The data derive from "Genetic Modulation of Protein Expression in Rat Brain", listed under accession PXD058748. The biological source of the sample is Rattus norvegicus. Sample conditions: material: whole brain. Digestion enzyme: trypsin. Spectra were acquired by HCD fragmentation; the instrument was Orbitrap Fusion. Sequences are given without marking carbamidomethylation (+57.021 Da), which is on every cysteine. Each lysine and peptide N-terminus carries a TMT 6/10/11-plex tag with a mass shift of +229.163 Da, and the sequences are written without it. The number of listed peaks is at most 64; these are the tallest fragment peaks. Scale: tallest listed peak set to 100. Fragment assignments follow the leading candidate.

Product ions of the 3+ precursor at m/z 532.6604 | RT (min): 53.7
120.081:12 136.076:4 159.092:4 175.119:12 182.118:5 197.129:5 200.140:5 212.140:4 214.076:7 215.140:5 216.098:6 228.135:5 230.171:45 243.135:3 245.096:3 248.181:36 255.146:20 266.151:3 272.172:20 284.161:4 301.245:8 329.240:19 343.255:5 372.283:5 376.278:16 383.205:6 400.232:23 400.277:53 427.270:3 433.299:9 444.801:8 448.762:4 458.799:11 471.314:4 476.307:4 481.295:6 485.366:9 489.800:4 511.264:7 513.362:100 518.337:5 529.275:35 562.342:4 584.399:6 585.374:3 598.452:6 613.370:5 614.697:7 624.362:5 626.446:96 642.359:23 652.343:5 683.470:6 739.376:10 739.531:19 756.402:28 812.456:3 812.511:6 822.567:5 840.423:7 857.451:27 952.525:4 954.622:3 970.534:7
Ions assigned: b3 (513.362), b4 (626.446), b2 (400.277), tag ion (230.171), y4 (529.275), y6 (756.402), y7 (857.451), y3 (400.232), y5 (642.359), y2 (272.172), y2-NH3 (255.146), b1 (329.240), b5 (739.531), y1 (175.119), y6-NH3 (739.376), a3 (485.366), a1 (301.245), y7-NH3 (840.423), y4-H2O (511.264), y8 (970.534), a4 (598.452), y3-NH3 (383.205), int. TN (216.098), int. LT-H2O (197.129), a2 (372.283), int. LT (215.140), int. NL-CO (200.140), int. NL (228.135), b6-H2O (822.567), y8-H2O (952.525), b7 (954.622), int. LE (243.135)
Leading candidate: VALLLTNLEQPR
How sure: 99%
Other contenders: nothing close
Modified residues: only the fixed ones | Mass error: -1.0 ppm | Share of listed intensity explained: 75% | Bonds covered: 11 of 11 | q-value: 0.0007 | Protein match: Anoctamin (Ano4, A0A0G2K0I0)